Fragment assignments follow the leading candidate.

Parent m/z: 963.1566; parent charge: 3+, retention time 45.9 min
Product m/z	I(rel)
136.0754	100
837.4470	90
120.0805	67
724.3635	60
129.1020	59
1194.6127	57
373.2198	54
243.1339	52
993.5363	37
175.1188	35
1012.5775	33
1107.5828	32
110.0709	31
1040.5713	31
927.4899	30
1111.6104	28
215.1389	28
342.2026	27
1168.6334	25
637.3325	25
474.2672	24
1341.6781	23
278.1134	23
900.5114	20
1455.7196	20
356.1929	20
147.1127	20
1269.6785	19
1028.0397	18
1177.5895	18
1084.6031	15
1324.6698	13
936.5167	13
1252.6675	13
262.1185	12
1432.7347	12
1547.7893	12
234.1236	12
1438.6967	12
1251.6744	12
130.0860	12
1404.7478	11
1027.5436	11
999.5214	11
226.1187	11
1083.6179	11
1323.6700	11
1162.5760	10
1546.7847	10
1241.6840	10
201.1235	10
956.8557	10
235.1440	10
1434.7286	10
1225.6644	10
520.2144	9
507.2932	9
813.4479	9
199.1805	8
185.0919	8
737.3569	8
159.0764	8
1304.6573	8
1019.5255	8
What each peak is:
mz,ion
175.1188,y1
373.2198,y3
474.2672,y4
637.3325,y5
724.3635,y6
837.4470,y7
936.5167,y8
993.5363,y9
1107.5828,y10
1194.6127,y11
1341.6781,y12
1455.7196,y13
243.1339,b2
342.2026,b3
813.4479,b7
927.4899,b8
1040.5713,b9
1111.6104,b10
1168.6334,b11
1269.6785,b12
1432.7347,b13
1546.7847,b14
356.1929,y3-NH3
1177.5895,y11-NH3
1323.6700,y12-H2O
1438.6967,y13-NH3
1251.6744,b12-H2O
215.1389,a2
1012.5775,a9
1083.6179,a10
1241.6840,a12
1404.7478,a13
159.0764,GT internal
201.1235,IS internal
234.1236,NF-CO internal
262.1185,NF internal
278.1134,YN internal
120.0805,immonium F
136.0754,immonium Y
1252.6675,b12-H2O isotope
1324.6698,y12-H2O isotope
1547.7893,b14 isotope
Best hit: IEVISRDNIAGTYNFSNGVLSYTPTR, 0.99
Modified residues: none
Theoretical neutral mass: 2886.4512 Da
Cleavages seen: 20 of 25
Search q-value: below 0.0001
Species: Prevotella intermedia

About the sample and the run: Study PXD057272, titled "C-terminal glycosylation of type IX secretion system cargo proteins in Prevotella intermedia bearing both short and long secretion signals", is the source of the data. Sample origin: Prevotella intermedia ATCC 25611 = DSM 20706. Recorded for this sample: strain: ATCC 25611; medium: brain-heart infusion and tryptic soy broth with hemin, vitamin K and cysteine; time: 24 h growth. The enzyme used for digestion was trypsin. The mass spectrometer used for acquisition was Orbitrap Fusion Lumos.